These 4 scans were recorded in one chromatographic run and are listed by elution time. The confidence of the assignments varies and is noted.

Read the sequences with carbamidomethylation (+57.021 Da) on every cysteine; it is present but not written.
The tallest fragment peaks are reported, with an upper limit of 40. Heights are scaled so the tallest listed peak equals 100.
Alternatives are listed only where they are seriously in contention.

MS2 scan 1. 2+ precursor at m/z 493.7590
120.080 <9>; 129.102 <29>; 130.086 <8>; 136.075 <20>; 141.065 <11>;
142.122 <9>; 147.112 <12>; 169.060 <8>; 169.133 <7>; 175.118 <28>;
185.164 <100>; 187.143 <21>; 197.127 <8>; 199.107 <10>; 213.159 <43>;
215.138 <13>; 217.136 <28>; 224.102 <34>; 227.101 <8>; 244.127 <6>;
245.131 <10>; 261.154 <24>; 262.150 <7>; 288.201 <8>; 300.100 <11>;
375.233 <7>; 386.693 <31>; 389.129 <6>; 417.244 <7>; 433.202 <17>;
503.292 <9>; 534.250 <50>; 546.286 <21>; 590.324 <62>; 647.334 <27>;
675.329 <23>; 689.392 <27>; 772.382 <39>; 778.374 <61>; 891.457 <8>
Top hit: LTPEEIER (90%)
Peak identities:
175.12 → y1
187.14 → a2
197.13 → b2-H2O
215.14 → b2
386.69 → y6²⁺
417.24 → y3
546.29 → y4
675.33 → y5
772.38 → y6

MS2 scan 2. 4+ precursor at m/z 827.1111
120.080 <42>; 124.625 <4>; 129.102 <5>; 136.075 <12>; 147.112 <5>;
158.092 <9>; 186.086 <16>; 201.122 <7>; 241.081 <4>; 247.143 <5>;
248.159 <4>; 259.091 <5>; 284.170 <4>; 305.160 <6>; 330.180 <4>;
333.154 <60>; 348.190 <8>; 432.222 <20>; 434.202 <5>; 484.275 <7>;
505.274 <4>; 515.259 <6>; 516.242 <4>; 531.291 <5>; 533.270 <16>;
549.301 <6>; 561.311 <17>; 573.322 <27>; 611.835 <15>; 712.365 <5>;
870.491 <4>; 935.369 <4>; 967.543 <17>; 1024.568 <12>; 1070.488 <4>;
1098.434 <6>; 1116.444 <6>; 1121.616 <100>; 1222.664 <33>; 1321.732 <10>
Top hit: EEVEAHEEYIVEEEEEYVHEEEYVHK (60%) or none of these (40%)
Peak identities:
129.10 → y1-H2O
136.08 → Imm-Y
147.11 → y1
241.08 → b2-H2O
259.09 → b2
284.17 → y2
935.37 → b8-H2O
1070.49 → y8
1098.43 → b9-H2O
1116.44 → b9
Probably mixed in: NAFVTPGPPSIPEVTK, 2+, precursor 827.45. Ions: b2 186.09, y2 248.16, b3 333.15, b4 432.22, b5 533.27, y5 573.32, y8 870.49, y9 967.54, y10 1024.57, y11 1121.62, y12 1222.66, y13 1321.73

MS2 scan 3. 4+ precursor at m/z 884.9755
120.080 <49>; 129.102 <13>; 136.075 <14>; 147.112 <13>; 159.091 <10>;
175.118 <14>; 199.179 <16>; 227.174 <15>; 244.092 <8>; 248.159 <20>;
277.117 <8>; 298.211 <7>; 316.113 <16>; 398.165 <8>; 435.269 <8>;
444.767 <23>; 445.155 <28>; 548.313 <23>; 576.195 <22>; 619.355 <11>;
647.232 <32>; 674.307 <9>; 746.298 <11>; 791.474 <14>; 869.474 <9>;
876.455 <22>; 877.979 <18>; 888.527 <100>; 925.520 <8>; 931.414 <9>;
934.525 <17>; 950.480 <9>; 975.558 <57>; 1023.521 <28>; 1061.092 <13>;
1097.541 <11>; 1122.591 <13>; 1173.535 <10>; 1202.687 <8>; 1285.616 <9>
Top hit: IIAPPERKYSVWIGGSILASLSTFQQM(+15.99)WITK (90%)
Peak identities:
120.08 → Imm-F
129.10 → y1-H2O
136.08 → Imm-Y
147.11 → y1
159.09 → Imm-W
199.18 → a2
227.17 → b2
248.16 → y2
298.21 → b3
444.77 → b8-NH3²⁺
877.98 → b16²⁺
888.53 → b8-NH3
925.52 → b17-H2O²⁺
934.53 → b17²⁺
950.48 → y7
1061.09 → b20-H2O²⁺
1097.54 → y8
1285.62 → y10
Probably mixed in: GPNEYIQEIEFENLSPGSVIIFR, 3+, precursor 884.45. Ions: y1 175.12, b4 398.17, y3 435.27, b6 674.31, y7 791.47, b8 931.41, y9 975.56, b10 1173.54, y11 1202.69

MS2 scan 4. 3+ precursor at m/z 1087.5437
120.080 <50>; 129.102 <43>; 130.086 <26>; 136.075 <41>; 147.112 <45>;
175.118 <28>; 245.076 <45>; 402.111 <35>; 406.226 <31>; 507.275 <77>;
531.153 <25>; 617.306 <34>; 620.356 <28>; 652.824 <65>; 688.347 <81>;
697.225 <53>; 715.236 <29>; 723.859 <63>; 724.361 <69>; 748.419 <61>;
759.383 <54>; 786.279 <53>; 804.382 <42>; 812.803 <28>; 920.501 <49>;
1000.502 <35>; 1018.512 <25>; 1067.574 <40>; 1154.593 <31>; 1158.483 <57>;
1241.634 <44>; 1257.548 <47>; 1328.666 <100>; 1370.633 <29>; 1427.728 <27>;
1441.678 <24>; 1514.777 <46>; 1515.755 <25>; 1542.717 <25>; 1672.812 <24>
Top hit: YGVQEQVTISGAAAAAASASVSSSFTAGAITTGTK (90%)
Peak identities:
120.08 → Imm-F
129.10 → y1-H2O
130.09 → y1-NH3
136.08 → Imm-Y
147.11 → y1
406.23 → y4
507.28 → y5
620.36 → y6
748.42 → y8
804.38 → b7
920.50 → y10
1000.50 → b9-H2O
1018.51 → b9
1067.57 → y11
1154.59 → y12
1241.63 → y13
1328.67 → y14
1427.73 → y15
1514.78 → y16
1672.81 → y18

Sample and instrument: The sample was obtained from Mus musculus. Digestion protease: trypsin. Mass spectrometer Q Exactive HF, fragmentation HCD.